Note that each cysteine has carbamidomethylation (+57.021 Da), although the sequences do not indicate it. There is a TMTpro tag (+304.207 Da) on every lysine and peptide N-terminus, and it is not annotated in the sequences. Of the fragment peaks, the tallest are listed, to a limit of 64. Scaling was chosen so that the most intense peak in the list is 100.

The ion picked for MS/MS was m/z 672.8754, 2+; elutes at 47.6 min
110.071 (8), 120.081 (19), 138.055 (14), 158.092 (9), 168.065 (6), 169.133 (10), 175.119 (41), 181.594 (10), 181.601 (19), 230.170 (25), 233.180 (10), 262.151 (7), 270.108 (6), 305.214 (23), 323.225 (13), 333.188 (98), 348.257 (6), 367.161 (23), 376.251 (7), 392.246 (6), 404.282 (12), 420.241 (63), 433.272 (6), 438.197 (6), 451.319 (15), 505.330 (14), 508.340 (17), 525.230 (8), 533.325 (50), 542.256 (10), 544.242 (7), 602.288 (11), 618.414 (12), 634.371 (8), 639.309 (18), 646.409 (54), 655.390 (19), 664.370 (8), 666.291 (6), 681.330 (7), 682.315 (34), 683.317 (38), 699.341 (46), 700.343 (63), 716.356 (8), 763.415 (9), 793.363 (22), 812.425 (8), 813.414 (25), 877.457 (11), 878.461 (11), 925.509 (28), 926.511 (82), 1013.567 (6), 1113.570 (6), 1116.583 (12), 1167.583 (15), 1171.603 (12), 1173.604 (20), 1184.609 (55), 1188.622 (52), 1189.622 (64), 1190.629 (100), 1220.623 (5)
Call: DLLPPGDASR - likely, 75%
Identified fragments:
175.119 → y1
262.151 → y2
333.188 → y3
602.288 → y6
699.341 → y7
812.425 → y8
925.509 → y9
420.241 → b1
533.325 → b2
646.409 → b3
158.092 → y1-NH3
681.330 → y7-H2O
682.315 → y7-NH3
392.246 → a1
505.330 → a2
618.414 → a3
270.108 → internal PGD
367.161 → internal PPGD
438.197 → internal PPGDA
525.230 → internal PPGDAS
305.214 → cleaved tag

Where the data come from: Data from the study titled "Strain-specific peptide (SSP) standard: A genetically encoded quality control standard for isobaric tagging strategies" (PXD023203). The sample was sourced from Mus musculus. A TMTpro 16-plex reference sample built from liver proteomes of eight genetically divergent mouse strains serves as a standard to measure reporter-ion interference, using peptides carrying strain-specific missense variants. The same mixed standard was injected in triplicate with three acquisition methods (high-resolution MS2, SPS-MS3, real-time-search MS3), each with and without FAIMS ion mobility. Conditions of this sample: material: liver; mixed channels: liver from 8 mouse strains (129S1/SvImJ, A/J, C57BL/6J, CAST/EiJ, NOD/ShiLtJ, NZO/HlLtJ, PWK/PhJ, WSB/EiJ). The proteins had been digested by trypsin. Acquired on Orbitrap Eclipse with HCD.